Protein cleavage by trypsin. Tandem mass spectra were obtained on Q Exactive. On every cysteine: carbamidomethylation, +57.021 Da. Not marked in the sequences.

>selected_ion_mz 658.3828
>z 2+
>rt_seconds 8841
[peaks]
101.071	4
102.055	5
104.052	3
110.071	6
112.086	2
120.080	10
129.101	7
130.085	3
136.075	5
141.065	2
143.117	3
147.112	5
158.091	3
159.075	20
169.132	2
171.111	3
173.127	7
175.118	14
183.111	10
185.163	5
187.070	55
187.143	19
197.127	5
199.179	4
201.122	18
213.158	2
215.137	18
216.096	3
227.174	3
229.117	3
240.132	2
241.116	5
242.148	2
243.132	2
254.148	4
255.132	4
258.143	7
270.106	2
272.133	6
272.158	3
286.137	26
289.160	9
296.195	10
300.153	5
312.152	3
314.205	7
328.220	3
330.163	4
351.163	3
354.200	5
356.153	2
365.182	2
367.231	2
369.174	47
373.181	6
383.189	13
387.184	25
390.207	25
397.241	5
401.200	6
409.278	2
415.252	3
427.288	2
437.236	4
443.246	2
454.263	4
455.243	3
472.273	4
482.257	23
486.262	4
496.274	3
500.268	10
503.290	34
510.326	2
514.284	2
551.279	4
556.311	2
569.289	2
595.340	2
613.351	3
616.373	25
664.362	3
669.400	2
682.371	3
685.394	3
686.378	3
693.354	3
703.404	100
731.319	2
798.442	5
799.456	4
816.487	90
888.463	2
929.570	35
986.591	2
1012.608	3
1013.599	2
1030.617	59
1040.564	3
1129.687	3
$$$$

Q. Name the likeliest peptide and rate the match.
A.
#1 DAVTLLSILTNR 99%

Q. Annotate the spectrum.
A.
703.404	y6
816.487	y7
1030.617	y9
187.070	b2
369.174	b4-H2O
929.570	y8
503.290	y4
286.137	b3
616.373	y5
390.207	y3
387.184	b4
482.257	b5-H2O
159.075	a2
187.143	internal-TL-CO
215.137	internal-TL
201.122	internal-VT
175.118	y1
296.195	internal-VTL-H2O
500.268	b5
183.111	internal-VT-H2O
289.160	y2
173.127	internal-VT-CO
258.143	a3
314.205	internal-VTL
272.133	y2-NH3
373.181	y3-NH3
197.127	internal-TL-H2O
486.262	y4-NH3
199.179	internal-LL-CO
254.148	internal-AVT-H2O
799.456	y7-NH3
472.273	a5
682.371	b7-H2O
216.096	internal-TN
158.091	y1-NH3
1129.687	y10
143.117	internal-AV-CO
613.351	b6
686.378	y6-NH3
328.220	internal-TLL
685.394	y6-H2O
1012.608	y9-H2O
171.111	internal-AV
272.158	internal-AVT
227.174	internal-LL
415.252	internal-TLLS
595.340	b6-H2O
1013.599	y9-NH3
112.086	R-NH3 immonium
427.288	internal-VTLL

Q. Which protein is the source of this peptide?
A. Annexin (anxa14, A0A671VSA4), residues 42 to 53.

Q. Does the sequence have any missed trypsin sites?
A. None present.